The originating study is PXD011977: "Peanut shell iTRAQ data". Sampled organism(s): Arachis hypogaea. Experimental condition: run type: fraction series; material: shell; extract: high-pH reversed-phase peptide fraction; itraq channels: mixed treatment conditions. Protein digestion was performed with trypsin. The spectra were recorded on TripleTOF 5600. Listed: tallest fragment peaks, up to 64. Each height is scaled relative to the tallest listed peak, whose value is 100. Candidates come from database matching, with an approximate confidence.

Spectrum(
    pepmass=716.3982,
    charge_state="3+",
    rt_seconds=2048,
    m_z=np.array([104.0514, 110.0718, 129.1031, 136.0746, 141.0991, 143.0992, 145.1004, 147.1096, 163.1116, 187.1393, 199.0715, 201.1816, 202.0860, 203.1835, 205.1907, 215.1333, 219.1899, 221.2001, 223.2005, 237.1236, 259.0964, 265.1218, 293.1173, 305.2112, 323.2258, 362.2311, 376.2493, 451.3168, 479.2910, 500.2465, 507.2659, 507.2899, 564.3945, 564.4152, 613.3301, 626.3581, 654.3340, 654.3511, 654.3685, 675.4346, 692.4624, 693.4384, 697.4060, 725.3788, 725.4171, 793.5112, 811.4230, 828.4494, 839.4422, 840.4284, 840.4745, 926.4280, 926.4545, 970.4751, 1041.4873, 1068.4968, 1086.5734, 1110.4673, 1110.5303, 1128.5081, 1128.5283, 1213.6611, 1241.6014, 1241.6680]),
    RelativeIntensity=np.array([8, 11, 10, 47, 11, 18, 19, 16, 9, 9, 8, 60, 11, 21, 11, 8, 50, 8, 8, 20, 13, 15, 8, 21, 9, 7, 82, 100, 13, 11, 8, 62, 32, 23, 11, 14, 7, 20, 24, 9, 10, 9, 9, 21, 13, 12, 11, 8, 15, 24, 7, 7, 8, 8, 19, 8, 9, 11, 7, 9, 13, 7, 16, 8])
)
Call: DDLRLPTDDSLLTQIK(+304.21) (firm, 99%)
PTMs: an iTRAQ 8-plex tag on K16
Formula: C86[13C]7H159N24[15N]O32
Theoretical neutral mass: 2146.1788 Da
Error: -2.8 ppm
Matched intensity: 26%
Bonds covered: 11 of 15
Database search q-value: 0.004
Taxon: Arachis hypogaea
Residues whose order the peaks leave open: D1-R4, P6-T7
Explained peaks: 305.2112 (whole tag), 451.3168 (y1), 500.2465 (b4), 564.3945 (y2), 613.3301 (b5), 675.4346 (y3-NH3), 692.4624 (y3), 793.5112 (y4), 811.4230 (b7), 840.4284 (b15-NH3++), 926.4545 (b8), 1041.4873 (b9), 1128.5081 (b10), 1241.6014 (b11)